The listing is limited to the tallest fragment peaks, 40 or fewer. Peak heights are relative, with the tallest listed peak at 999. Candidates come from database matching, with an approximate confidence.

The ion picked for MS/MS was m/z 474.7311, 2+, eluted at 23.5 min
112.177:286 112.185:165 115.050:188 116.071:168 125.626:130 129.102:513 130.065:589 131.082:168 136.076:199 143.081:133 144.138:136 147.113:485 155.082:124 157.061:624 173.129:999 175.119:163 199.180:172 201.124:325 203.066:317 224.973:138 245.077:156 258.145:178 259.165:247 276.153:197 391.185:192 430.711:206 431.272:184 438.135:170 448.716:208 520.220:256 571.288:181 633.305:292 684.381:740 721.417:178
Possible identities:
* SDIIEDEK (confidence 0.99)
Elemental formula: C39H65N9O18
Calculated mass: 947.4448 Da
Error: +3.0 ppm
Explained intensity: 26%
Backbone bonds with an ion: 6 of 7
Observed mass: 947.448 Da
Residues the ladder does not order: S1-D2
Matched peaks: 129.102 (y1-H2O); 147.113 (y1); 203.066 (b2); 258.145 (y2-H2O); 276.153 (y2); 391.185 (y3); 520.220 (y4); 633.305 (y5)

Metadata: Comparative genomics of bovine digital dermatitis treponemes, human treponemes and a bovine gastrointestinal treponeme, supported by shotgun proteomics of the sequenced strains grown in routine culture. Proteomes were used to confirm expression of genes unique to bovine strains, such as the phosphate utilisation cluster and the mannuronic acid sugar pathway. Recorded for this sample: organism: Treponema pedis; material: cell pellet. Digestion: trypsin. Acquisition was done on Q Exactive.